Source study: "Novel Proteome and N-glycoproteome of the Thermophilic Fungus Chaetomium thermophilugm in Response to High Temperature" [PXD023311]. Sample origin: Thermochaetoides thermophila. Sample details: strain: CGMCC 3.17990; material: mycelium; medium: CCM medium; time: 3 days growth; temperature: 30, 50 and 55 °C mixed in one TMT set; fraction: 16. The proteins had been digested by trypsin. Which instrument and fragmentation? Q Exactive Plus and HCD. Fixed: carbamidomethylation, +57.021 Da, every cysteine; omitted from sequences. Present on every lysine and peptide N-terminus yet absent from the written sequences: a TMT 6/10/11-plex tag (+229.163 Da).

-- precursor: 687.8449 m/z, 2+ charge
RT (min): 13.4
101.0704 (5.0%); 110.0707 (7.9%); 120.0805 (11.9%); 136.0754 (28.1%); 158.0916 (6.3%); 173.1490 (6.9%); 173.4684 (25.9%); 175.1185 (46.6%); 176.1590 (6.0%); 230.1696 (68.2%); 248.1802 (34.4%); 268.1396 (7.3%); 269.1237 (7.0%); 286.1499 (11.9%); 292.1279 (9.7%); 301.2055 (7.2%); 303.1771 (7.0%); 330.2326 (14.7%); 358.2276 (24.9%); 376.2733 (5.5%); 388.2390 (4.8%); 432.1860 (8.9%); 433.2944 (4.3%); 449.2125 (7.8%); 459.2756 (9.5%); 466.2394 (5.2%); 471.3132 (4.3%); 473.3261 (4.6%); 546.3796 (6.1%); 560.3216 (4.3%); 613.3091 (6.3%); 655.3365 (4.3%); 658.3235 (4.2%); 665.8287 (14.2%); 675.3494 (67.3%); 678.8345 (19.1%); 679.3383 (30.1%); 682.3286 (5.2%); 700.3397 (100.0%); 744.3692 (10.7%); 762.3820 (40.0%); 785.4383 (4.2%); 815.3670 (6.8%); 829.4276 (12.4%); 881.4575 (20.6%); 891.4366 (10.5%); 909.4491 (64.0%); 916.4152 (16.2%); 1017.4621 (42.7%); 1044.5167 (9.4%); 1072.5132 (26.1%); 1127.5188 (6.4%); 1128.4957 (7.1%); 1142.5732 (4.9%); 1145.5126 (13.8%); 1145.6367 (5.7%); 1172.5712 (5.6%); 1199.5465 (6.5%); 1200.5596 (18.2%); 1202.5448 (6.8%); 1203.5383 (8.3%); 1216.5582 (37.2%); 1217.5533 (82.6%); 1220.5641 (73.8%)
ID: QTTDSFYQR - 0.99
Modifications: only the fixed ones
Calculated monoisotopic mass: 1373.6778 Da
Precursor error: -1.9 ppm
Bonds covered: 8 of 8
Protein match: Putative ATP-binding cassette (ABC) transporter protein (CTHT_0046530, G0S9N5)
Taxon: Chaetomium thermophilum
Residues the ladder does not order: none
Annotation: 101.0704 immonium Q; 120.0805 immonium F; 136.0754 immonium Y; 158.0916 y1-NH3+; 175.1185 y1+; 230.1696 intact tag; 286.1499 y2-NH3+; 292.1279 int YQ; 303.1771 y2+; 330.2326 a1+; 358.2276 b1+; 449.2125 y3-NH3+; 459.2756 b2+; 466.2394 y3+; 560.3216 b3+; 613.3091 y4+; 658.3235 b4-NH3+; 675.3494 b4+; 678.8345 prec-H2O++; 679.3383 prec-NH3++; 682.3286 y5-H2O+; 700.3397 y5+; 744.3692 b5-H2O+; 762.3820 b5+; 815.3670 y6+; 881.4575 a6+; 891.4366 b6-H2O+; 909.4491 b6+; 916.4152 y7+; 1017.4621 y8+; 1044.5167 a7+; 1072.5132 b7+